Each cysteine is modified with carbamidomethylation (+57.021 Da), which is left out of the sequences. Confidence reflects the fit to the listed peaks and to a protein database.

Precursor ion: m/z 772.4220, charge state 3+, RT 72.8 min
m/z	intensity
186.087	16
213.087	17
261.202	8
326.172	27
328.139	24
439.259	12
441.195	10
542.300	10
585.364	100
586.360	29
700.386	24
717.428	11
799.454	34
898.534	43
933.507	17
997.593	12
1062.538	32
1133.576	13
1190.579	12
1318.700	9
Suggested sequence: KLIQAYTDEAGQVVVDPDIIK - 0.90
Modified residues: none
Mass error: +0.9 ppm
Bonds covered: 9 of 20
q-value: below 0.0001
Observed mass: 2314.244 Da
Order taken from the database: K1-Y6, T7-D8, G11-Q12, P17-K21
Marked peaks:
186.087	16	internal-GQ
213.087	17	internal-DP
261.202	8	unassigned
326.172	27	internal-PDI
328.139	24	unassigned
439.259	12	unassigned
441.195	10	internal-DPDI
542.300	10	unassigned
585.364	100	y5
586.360	29	unassigned
700.386	24	y6
717.428	11	b6
799.454	34	y7
898.534	43	y8
933.507	17	b8
997.593	12	y9
1062.538	32	b9
1133.576	13	b10
1190.579	12	unassigned
1318.700	9	unassigned

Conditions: Species in the dataset: Streptococcus pneumoniae TIGR4 and Streptococcus pneumoniae D39. The sample: strain: TIGR4; genotype: wild type; material: cell lysate; extract: size-exclusion fractions 4-5, >10 kDa, SDS-PAGE band. Enzymatic digestion was performed using trypsin. For these measurements the instrument was Q Exactive HF.